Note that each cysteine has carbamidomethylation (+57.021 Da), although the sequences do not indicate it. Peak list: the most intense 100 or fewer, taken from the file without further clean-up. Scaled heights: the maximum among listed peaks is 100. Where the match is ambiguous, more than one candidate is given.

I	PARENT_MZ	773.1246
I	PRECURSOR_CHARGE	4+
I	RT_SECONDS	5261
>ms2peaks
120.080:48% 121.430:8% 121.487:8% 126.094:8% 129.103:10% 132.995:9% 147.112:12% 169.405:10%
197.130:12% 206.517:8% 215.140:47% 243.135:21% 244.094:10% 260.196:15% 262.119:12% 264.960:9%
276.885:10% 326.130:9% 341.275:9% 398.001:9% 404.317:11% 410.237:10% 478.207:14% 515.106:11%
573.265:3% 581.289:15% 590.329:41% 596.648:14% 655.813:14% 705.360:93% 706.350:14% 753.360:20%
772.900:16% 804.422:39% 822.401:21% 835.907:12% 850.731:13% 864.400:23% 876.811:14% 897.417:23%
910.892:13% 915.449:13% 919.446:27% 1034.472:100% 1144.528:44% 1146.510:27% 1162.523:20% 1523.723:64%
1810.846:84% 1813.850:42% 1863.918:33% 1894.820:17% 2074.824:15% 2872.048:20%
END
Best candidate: EIISIHSFHDMVNFGTVQDDVDGCLLK (confidence 99%)
Mods: only the fixed ones; Elemental formula: C135H209N35O44S2; Calculated mass: 3088.4634 Da; Share of listed intensity explained: 65%; Bonds covered: 13 of 26; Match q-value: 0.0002; Order not fixed by the main ion series: E1-I2, I3-M11, V12-N13, T16-V17, G23-L25
Ions assigned: 120.080 -> imm. F; 129.103 -> y1-H2O; 147.112 -> y1; 215.140 -> a2; 243.135 -> b2; 244.094 -> int QD; 260.196 -> y2; 262.119 -> int NF; 573.265 -> y10-NH3²⁺; 581.289 -> b10-H2O²⁺; 590.329 -> y5; 655.813 -> b11²⁺; 705.360 -> y6; 753.360 -> b13-H2O²⁺; 804.422 -> y7; 835.907 -> b14²⁺; 864.400 -> b15²⁺; 919.446 -> y8; 1034.472 -> y9; 1144.528 -> y10-H2O; 1146.510 -> y20-H2O²⁺; 1162.523 -> y10; 1523.723 -> b13; 1810.846 -> b16-H2O

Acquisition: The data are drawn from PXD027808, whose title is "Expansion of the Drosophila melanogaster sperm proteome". The sample was sourced from Drosophila melanogaster. Experimental condition: strain: w1118; material: sperm from seminal vesicles; time: 7 days old; medium: cornmeal medium. The protein sample was treated with trypsin for digestion. These spectra were measured on Q Exactive.